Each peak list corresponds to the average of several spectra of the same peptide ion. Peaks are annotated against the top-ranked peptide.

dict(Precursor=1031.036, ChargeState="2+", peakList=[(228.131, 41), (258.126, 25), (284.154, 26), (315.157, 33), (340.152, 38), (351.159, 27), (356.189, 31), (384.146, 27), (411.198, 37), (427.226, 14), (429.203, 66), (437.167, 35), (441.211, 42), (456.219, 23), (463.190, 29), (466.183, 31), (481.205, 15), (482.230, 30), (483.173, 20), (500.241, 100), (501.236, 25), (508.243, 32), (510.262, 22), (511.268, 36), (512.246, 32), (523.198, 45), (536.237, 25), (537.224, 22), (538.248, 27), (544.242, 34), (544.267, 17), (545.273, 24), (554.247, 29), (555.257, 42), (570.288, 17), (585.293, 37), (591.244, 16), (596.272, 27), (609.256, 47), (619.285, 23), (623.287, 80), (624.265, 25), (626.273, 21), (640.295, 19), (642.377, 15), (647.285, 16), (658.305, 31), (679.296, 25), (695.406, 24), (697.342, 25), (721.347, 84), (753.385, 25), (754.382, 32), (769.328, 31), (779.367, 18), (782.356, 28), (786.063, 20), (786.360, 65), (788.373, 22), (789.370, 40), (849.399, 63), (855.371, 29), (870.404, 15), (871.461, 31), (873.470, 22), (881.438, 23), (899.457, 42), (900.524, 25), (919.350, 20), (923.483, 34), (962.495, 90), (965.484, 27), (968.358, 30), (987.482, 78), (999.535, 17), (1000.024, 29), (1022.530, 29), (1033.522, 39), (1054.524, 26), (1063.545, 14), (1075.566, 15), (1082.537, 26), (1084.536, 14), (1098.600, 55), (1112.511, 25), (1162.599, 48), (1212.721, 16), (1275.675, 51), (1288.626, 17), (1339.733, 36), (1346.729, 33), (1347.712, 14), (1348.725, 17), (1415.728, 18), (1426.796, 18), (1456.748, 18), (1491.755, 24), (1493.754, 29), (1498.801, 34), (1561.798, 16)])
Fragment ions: y3 +GM[Oxidation]K (351.159); y6 +LQE (721.347); y7 +Q (849.399); y8 +I (962.495); y9 +L (1075.566); y10 +S (1162.599); y11 +I (1275.675); y12 +A (1346.729); y15 +ASG (1561.798); y18^2+ +VNA (923.483); y19^2+ +Q (987.482); b3 +SQV (315.157); b4 +N (429.203); b5 +A (500.241); b7 +AS (658.305); b9 +GA (786.360); b10 +I (899.457); y4-NH3 (463.190); y5-CH4SO (544.267); y5-NH3 (591.244); y10-CH4SO (1098.600); y13-CH4SO (1339.733); b4-H2O (411.198); b5-H2O (482.230); b6-NH3 (554.247); b7-H2O (640.295); b9-NH3 (769.328); b10-H2O (881.438); b12-NH3 (1082.537); a10 (871.461); p-NH3^2+ (1022.530); internal VNAA (356.189); b5 iso1 (501.236); y12 iso1 (1347.712); y12 iso2 (1348.725)
Matches: {"SQVNAASGAISLIQLQEGM[Oxidation]K": "99%"}
Theoretical neutral mass: 2060.0572 Da | Intensity explained: 44%

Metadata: The origin of the sample is Zea mays. Peptides were fragmented with CID.